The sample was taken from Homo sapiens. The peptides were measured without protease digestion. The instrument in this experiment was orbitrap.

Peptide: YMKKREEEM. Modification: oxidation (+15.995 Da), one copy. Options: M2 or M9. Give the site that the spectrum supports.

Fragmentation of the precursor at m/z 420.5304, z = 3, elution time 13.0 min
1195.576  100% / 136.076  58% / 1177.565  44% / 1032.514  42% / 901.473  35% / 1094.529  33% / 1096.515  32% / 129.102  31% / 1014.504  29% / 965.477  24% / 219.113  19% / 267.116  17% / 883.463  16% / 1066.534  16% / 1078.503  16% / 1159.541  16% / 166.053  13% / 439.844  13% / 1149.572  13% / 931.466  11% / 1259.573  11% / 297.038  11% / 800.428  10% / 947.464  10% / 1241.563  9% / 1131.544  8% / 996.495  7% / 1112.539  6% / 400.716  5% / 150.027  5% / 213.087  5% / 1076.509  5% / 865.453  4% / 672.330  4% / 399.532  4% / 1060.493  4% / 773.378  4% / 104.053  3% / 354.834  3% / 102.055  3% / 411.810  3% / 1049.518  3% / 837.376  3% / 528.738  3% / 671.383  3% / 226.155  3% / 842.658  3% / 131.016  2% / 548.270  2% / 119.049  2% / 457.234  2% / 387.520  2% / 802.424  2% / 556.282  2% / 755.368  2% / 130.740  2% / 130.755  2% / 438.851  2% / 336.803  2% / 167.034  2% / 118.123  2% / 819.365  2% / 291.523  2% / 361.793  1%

Assigned site M9: YMKKREEEM[+15.9949]. M9, not M2, is consistent with y1 at 166.053, b7 at 965.477 and b8 at 1094.529.

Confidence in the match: 90%
Peaks accounted for: [(136.076, "imm. Y"), (1032.514, "y8-CH4SO"), (901.473, "y7-CH4SO"), (1094.529, "b8"), (1096.515, "y8"), (965.477, "b7"), (267.116, "a2"), (1066.534, "a8"), (1078.503, "y8-H2O"), (166.053, "y1"), (1259.573, "p"), (1076.509, "b8-H2O"), (773.378, "y6-CH4SO"), (104.053, "imm. M"), (102.055, "imm. E"), (837.376, "y6"), (819.365, "y6-H2O")]